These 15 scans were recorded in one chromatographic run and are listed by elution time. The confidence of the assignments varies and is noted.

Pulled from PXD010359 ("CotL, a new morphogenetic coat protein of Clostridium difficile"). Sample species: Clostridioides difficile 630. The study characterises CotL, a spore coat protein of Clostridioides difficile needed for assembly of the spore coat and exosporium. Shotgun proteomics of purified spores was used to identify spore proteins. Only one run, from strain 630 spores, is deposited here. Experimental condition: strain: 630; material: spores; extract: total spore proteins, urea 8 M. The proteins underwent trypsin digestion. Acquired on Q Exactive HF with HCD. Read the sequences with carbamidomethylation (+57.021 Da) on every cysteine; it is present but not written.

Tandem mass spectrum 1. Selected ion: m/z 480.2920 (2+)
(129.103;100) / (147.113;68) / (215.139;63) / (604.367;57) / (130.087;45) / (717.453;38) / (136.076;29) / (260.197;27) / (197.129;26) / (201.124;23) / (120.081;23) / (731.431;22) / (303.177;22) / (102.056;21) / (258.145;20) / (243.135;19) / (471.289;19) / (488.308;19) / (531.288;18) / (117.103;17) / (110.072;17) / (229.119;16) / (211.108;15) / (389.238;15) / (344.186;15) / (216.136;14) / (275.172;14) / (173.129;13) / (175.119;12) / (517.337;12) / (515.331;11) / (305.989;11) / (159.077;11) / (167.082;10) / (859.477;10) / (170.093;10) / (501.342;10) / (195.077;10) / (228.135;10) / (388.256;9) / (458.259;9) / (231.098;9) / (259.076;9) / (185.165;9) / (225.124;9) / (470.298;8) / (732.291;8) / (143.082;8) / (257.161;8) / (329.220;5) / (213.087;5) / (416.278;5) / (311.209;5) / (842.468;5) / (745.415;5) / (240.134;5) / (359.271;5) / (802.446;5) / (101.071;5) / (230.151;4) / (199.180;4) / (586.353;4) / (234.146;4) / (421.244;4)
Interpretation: ELISKLEK - very likely
Calculated mass: 958.5699 Da
Precursor error: -0.5 ppm
Matched peaks: 129.103 = y1-H2O | 147.113 = y1 | 215.139 = a2 | 604.367 = y5 | 130.087 = y1-NH3 | 717.453 = y6 | 102.056 = a1 | 258.145 = y2-H2O | 243.135 = b2 | 471.289 = precursor-H2O²⁺ | 389.238 = y3 | 517.337 = y4 | 458.259 = SKLE internal | 225.124 = b2-H2O | 329.220 = ISK internal | 311.209 = ISK-H2O internal | 586.353 = y5-H2O

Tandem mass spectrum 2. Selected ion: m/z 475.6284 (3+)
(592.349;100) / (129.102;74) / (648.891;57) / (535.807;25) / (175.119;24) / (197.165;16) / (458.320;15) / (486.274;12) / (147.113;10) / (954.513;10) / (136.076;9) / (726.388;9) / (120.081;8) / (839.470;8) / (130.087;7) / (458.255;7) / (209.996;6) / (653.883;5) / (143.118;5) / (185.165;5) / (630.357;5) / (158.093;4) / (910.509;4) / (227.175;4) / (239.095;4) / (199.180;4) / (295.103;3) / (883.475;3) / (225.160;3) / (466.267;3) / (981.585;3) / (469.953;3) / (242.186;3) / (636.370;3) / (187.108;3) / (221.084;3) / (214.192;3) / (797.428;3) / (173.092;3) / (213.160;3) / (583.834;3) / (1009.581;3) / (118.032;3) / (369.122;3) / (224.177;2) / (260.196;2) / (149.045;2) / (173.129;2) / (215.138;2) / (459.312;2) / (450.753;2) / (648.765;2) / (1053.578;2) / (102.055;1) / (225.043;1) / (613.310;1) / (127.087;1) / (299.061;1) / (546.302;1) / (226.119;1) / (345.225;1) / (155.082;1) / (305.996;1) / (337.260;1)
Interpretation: KILVANRGDIAVR - near certain
Calculated mass: 1423.8623 Da
Precursor error: +0.7 ppm
Matched peaks: 592.349 = y11²⁺ | 648.891 = y12²⁺ | 535.807 = y10²⁺ | 175.119 = y1 | 486.274 = y9²⁺ | 954.513 = y9-NH3 | 185.165 = LV-CO internal | 630.357 = y6 | 158.093 = y1-NH3 | 227.175 = IL internal | 199.180 = IL-CO internal | 883.475 = y8-NH3 | 225.160 = b2-NH3 | 469.953 = precursor-NH3³⁺ | 242.186 = b2 | 214.192 = a2 | 213.160 = LV internal | 583.834 = y11-NH3²⁺ | 224.177 = b2-H2O | 450.753 = y8²⁺ | 1053.578 = y10-NH3 | 345.225 = y3 | 337.260 = b3-H2O

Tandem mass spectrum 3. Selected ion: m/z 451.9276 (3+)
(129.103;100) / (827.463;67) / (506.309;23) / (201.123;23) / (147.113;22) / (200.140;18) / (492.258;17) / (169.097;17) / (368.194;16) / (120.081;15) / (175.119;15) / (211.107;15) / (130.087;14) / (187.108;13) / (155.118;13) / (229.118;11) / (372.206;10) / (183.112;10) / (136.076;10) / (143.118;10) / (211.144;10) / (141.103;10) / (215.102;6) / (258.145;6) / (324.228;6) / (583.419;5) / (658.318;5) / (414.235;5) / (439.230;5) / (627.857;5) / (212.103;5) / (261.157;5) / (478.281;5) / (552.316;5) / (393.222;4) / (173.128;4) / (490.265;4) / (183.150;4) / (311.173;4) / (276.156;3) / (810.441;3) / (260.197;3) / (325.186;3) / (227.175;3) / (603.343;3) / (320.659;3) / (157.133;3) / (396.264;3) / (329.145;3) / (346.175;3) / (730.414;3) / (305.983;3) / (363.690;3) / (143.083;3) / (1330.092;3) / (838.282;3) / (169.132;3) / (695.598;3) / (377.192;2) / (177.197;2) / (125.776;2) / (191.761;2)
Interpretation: VDIAKPNLNIEK - very likely
Calculated mass: 1352.7664 Da
Precursor error: -4.0 ppm
Matched peaks: 129.103 = y1-H2O | 827.463 = y7 | 147.113 = y1 | 130.087 = y1-NH3 | 187.108 = a2 | 215.102 = b2 | 258.145 = y2-H2O | 414.235 = y7²⁺ | 439.230 = PNLN internal | 627.857 = y11²⁺ | 478.281 = y8²⁺ | 552.316 = PNLNI internal | 276.156 = y2 | 810.441 = y7-NH3 | 325.186 = PNL internal | 730.414 = y6

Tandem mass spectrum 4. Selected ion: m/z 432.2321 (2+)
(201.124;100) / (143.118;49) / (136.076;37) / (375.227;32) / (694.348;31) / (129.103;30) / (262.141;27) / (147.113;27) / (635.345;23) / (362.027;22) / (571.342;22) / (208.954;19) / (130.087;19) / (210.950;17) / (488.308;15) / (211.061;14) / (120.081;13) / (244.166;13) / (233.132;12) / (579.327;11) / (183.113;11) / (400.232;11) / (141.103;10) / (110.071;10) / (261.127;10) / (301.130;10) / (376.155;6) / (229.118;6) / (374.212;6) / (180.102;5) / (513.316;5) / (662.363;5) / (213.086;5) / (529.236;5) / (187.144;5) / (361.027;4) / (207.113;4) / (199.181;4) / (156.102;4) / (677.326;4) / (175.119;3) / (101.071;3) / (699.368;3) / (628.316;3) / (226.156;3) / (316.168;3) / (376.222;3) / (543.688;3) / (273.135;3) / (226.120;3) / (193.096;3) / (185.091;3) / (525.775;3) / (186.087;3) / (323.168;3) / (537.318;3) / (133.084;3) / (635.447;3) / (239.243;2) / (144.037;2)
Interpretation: DLM[+15.9949]ILDK - likely
Matched peaks: 201.124 = a2 | 375.227 = y3 | 129.103 = y1-H2O | 262.141 = y2 | 147.113 = y1 | 635.345 = y5 | 130.087 = y1-NH3 | 488.308 = y4 | 400.232 = precursor-CH4SO²⁺ | 376.155 = b3 | 229.118 = b2 | 374.212 = LM[+15.9949]I internal

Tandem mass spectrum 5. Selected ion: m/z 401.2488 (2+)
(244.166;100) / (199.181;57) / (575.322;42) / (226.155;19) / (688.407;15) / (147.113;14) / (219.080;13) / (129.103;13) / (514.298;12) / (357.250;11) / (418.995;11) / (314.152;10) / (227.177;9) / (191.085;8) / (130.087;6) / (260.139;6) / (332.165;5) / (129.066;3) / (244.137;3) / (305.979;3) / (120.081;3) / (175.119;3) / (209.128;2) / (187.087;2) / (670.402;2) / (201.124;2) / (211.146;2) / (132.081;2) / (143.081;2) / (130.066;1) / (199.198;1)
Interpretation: LLSMLPK - very likely
Calculated mass: 800.4830 Da
Precursor error: +0.1 ppm
Matched peaks: 244.166 = y2 | 199.181 = a2 | 575.322 = y5 | 226.155 = y2-H2O | 688.407 = y6 | 147.113 = y1 | 219.080 = SM internal | 129.103 = y1-H2O | 357.250 = y3 | 314.152 = LSM-H2O internal | 227.177 = b2 | 191.085 = SM-CO internal | 130.087 = y1-NH3 | 332.165 = LSM internal | 670.402 = y6-H2O | 201.124 = LS internal | 211.146 = LP internal

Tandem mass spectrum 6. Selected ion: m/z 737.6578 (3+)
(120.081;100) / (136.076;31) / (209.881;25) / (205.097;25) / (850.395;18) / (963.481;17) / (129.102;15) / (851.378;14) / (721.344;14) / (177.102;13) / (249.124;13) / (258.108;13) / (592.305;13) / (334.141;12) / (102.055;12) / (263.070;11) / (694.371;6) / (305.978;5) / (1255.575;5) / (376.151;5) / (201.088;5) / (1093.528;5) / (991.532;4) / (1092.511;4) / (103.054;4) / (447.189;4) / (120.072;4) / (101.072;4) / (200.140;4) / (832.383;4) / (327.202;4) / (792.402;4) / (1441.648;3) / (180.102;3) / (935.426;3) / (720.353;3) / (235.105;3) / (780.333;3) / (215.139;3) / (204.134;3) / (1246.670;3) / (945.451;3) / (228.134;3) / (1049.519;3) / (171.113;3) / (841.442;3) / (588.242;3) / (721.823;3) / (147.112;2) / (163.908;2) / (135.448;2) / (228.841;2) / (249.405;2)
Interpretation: not identified

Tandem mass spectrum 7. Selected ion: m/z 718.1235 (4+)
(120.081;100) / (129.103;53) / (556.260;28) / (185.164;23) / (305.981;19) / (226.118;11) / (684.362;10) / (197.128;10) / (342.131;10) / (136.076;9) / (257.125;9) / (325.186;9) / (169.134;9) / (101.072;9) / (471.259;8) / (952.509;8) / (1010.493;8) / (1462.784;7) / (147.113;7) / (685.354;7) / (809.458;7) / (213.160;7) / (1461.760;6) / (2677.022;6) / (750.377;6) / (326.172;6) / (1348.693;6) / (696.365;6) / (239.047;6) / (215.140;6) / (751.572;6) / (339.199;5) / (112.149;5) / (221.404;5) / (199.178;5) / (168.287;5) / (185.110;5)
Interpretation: unassigned

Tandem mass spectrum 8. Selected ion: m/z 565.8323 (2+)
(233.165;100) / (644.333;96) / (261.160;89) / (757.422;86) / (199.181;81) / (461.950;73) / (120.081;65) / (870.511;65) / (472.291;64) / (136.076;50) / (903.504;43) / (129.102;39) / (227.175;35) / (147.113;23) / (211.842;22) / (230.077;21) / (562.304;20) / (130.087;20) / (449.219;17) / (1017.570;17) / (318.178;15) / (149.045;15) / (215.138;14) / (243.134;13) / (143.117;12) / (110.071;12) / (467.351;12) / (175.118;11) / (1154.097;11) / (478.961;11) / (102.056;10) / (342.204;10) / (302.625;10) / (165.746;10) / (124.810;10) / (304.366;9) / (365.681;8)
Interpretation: IFILGDSPIR - very likely
Calculated mass: 1129.6495 Da
Precursor error: +0.4 ppm
Matched peaks: 233.165 = a2 | 644.333 = y6 | 261.160 = b2 | 757.422 = y7 | 199.181 = IL-CO internal | 120.081 = imm F | 870.511 = y8 | 472.291 = y4 | 227.175 = IL internal | 1017.570 = y9 | 175.118 = y1

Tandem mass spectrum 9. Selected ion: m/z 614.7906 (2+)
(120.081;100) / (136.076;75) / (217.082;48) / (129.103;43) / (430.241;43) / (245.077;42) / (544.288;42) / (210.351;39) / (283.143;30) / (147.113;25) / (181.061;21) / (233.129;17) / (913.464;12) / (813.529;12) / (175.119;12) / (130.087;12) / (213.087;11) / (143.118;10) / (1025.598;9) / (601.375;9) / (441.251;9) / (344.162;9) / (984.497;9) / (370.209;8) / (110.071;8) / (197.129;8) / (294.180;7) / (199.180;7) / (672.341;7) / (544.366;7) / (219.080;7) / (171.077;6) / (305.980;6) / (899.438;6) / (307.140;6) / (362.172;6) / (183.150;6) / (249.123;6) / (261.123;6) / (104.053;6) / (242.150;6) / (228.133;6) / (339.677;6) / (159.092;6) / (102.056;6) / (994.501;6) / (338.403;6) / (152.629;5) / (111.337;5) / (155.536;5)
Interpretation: DEATLEEFFK - likely
Matched peaks: 120.081 = imm F | 217.082 = a2 | 129.103 = y1-H2O | 245.077 = b2 | 147.113 = y1 | 913.464 = y7 | 130.087 = y1-NH3 | 441.251 = y3 | 984.497 = y8 | 294.180 = y2 | 102.056 = imm E

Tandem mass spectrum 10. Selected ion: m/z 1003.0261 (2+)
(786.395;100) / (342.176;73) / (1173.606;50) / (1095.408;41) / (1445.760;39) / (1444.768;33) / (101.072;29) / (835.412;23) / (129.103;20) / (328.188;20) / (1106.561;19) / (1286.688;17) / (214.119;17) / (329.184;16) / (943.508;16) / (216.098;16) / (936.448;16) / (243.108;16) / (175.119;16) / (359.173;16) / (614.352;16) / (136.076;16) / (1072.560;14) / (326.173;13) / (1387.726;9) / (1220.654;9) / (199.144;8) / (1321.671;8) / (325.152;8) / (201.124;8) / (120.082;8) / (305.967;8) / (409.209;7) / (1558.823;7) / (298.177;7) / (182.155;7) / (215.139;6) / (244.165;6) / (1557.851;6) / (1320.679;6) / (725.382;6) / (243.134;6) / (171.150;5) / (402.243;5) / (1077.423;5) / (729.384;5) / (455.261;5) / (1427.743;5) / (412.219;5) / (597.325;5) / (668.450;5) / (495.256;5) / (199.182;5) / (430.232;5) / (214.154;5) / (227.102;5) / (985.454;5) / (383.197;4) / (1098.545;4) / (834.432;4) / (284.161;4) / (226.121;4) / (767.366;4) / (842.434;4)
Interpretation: none found

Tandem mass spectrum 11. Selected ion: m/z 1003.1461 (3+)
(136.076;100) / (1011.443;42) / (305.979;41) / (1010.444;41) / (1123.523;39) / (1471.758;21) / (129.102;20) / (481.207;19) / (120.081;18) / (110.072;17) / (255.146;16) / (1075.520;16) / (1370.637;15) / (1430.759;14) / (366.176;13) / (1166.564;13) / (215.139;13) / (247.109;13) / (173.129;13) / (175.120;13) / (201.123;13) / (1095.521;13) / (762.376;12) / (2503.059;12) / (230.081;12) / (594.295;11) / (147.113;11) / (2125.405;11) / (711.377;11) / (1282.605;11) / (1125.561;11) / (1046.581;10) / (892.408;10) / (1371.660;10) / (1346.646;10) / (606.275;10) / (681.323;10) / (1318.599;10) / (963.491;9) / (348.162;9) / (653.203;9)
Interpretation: unassigned

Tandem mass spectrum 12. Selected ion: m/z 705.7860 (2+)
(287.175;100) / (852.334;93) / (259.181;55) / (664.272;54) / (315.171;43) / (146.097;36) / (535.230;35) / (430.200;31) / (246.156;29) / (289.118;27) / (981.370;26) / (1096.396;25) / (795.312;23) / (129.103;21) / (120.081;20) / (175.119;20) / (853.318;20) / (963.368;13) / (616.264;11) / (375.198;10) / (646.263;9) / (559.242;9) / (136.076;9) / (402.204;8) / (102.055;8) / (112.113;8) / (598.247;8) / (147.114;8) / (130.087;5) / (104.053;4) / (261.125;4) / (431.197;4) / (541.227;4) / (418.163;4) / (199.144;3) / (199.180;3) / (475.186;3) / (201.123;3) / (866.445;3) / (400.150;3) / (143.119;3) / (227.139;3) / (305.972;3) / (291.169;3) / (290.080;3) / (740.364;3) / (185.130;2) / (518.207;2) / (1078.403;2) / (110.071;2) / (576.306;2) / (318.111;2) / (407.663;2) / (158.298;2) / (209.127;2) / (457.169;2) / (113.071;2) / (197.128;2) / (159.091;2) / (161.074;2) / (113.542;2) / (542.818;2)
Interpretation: no confident match

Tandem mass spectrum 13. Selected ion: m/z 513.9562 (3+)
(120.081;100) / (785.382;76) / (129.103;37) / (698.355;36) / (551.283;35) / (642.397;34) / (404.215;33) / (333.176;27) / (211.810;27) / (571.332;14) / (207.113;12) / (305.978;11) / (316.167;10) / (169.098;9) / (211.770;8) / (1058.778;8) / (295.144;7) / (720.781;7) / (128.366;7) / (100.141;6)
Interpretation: VKVPAFLSFFAGEK - very likely
Calculated mass: 1538.8497 Da
Precursor error: -1.9 ppm
Matched peaks: 120.081 = imm F | 785.382 = y7 | 129.103 = y1-H2O | 698.355 = y6 | 551.283 = y5 | 642.397 = b6 | 404.215 = y4 | 333.176 = y3 | 316.167 = PAF internal | 169.098 = PA internal | 295.144 = FF internal

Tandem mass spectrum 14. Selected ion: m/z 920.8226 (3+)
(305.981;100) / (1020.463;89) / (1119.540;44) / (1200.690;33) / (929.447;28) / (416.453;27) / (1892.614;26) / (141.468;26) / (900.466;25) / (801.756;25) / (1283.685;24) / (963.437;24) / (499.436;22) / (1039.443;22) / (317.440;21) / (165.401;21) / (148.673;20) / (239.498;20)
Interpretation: no peptide assigned

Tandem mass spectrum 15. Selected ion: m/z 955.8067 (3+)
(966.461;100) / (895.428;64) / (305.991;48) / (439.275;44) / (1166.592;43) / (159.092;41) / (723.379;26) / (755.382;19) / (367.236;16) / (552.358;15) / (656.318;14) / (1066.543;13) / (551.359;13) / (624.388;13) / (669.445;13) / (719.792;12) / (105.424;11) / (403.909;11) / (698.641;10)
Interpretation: not identified